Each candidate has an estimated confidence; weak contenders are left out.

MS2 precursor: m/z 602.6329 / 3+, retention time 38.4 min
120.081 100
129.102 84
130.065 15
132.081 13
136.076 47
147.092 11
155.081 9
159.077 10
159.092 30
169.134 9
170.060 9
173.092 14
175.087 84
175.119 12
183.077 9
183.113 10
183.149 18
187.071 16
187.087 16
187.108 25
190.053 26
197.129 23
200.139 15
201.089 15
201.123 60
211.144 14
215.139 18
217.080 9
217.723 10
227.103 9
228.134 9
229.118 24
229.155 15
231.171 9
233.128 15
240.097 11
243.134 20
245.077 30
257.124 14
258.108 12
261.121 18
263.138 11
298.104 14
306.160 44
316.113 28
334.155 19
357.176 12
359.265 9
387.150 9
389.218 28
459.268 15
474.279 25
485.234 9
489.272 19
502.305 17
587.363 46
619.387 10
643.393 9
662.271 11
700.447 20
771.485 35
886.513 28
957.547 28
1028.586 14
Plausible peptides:
  FWEADEAADAIINGRK, almost certain, 99%
Modified residues: none
Chemical formula: C80H120N22O26
Error: +1.4 ppm
Explained intensity: 39%
Cleavages seen: 8 of 15
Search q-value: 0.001
Termini: one end was not made by the enzyme
Ion assignments:
120.081 100 imm(F)
129.102 84 y1-H2O
130.065 15 n/a
132.081 13 n/a
136.076 47 n/a
147.092 11 n/a
155.081 9 n/a
159.077 10 n/a
159.092 30 imm(W)
169.134 9 n/a
170.060 9 n/a
173.092 14 n/a
175.087 84 n/a
175.119 12 n/a
183.077 9 n/a
183.113 10 n/a
183.149 18 n/a
187.071 16 n/a
187.087 16 n/a
187.108 25 n/a
190.053 26 n/a
197.129 23 n/a
200.139 15 n/a
201.089 15 n/a
201.123 60 n/a
211.144 14 n/a
215.139 18 n/a
217.080 9 n/a
217.723 10 n/a
227.103 9 n/a
228.134 9 n/a
229.118 24 n/a
229.155 15 n/a
231.171 9 n/a
233.128 15 n/a
240.097 11 n/a
243.134 20 n/a
245.077 30 n/a
257.124 14 n/a
258.108 12 internal AAD
261.121 18 n/a
263.138 11 n/a
298.104 14 internal EAD-H2O
306.160 44 a2
316.113 28 internal EAD
334.155 19 b2
357.176 12 n/a
359.265 9 n/a
387.150 9 internal ADEA
389.218 28 n/a
459.268 15 n/a
474.279 25 y4
485.234 9 n/a
489.272 19 n/a
502.305 17 n/a
587.363 46 y5
619.387 10 n/a
643.393 9 n/a
662.271 11 n/a
700.447 20 y6
771.485 35 y7
886.513 28 y8
957.547 28 y9
1028.586 14 y10

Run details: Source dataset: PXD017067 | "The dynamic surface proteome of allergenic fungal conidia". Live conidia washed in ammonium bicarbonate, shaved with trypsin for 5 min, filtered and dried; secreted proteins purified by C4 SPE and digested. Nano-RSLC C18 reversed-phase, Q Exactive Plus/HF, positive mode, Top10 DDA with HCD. Experimental condition: organism: Alternaria alternata; material: resting conidia. Protease: trypsin.